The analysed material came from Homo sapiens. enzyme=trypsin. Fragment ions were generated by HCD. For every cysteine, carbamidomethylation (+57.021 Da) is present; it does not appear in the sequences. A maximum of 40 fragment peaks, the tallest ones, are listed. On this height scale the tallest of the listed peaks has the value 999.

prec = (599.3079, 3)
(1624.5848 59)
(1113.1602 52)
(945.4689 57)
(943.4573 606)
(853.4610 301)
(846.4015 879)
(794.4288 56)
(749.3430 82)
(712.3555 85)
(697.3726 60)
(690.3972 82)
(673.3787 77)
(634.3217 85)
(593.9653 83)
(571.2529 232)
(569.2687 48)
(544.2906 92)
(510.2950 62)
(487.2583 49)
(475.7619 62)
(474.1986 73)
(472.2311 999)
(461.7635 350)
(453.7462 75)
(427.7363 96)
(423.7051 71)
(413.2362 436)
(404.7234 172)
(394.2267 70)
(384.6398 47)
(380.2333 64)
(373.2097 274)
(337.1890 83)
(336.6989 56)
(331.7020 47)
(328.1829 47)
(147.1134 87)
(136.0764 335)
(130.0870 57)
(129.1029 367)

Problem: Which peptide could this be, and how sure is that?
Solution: KGVNKYYPPDFNPEK, 99%

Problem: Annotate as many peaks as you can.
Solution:
147.11  y1
373.21  y3
487.26  y4
634.32  y5
749.34  y6
846.40  y7
423.71  y7²⁺
943.46  y8
472.23  y8²⁺
690.40  b6
853.46  b7
475.76  b8²⁺
712.36  b12²⁺
129.10  y1-H2O
130.09  y1-NH3
336.70  b6-H2O²⁺
337.19  b6-NH3²⁺
474.20  int. PDFN
571.25  int. PPDFN
136.08  imm(Y)

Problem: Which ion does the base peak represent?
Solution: The peak at m/z 472.2311 is the ion y8²⁺, which here means the last 8 residues (PPDFNPEK), charge 2+.

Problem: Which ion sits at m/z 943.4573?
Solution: Identity of m/z 943.4573: y8 - the last 8 residues (PPDFNPEK), charge 1+.

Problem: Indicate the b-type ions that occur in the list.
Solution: b6, b7, b8 and b12.